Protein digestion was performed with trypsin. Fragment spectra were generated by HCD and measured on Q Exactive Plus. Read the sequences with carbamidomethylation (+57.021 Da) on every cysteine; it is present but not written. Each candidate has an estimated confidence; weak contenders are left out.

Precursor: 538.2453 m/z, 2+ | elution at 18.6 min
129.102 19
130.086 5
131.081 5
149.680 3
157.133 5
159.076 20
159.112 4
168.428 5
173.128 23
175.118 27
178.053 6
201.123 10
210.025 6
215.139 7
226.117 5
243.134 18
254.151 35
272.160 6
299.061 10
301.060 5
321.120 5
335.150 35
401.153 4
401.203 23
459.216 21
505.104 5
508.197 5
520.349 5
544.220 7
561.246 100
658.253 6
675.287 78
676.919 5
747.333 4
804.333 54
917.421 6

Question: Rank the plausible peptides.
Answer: ASLENPECR - 99%

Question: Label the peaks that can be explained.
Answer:
a(2) 131.081
b(2) 159.076
int(SL-CO) 173.128
y(1) 175.118
int(SL) 201.123
int(LE-CO) 215.139
int(LE) 243.134
b(3)-H2O 254.151
b(3) 272.160
y(2) 335.150
b(4) 401.203
y(7)^2 459.216
y(4)-NH3 544.220
y(4) 561.246
y(5)-NH3 658.253
y(5) 675.287
y(6) 804.333
y(7) 917.421

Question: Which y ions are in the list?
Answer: y1, y2, y4, y5, y6 and y7.

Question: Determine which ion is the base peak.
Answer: Ion: y(4). m/z: 561.246. Corresponds to the last 4 residues (PECR), charge 1+.